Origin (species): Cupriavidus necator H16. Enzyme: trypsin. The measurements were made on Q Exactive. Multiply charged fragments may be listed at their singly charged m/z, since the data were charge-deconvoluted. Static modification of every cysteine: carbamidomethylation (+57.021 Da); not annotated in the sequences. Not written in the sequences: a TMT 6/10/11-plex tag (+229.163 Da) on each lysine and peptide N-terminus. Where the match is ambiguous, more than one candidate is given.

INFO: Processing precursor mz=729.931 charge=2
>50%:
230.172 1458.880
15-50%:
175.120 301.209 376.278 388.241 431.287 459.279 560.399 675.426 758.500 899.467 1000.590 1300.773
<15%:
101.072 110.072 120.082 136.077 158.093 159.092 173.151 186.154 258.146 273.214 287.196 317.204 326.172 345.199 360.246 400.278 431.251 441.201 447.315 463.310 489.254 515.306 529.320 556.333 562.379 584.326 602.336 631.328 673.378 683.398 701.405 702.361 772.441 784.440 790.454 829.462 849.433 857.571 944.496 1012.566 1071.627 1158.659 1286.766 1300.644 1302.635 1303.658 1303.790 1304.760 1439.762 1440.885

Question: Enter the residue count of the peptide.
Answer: 10 residues long.

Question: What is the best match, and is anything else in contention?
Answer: {"ASAPLDDLAK": 0.99}

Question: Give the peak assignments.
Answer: whole tag 230.172, b3 459.279, y1 376.278, y7 1000.590, b2 388.241, b1 301.209, y3 560.399, b7 899.467, y4 675.426, a3 431.287, a1 273.214, b6 784.440, y2 447.315, y9 1158.659, a2 360.246, y5 790.454, int(PLDD) 441.201, b4 556.333, int(PLD) 326.172, y8 1071.627, b8 1012.566, y5-18 772.441

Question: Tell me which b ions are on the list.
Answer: b1, b2, b3, b4, b6, b7 and b8.

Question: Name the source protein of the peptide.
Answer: 3'-5' exonuclease (H16_A2372, Q0K954), residues 173 to 182.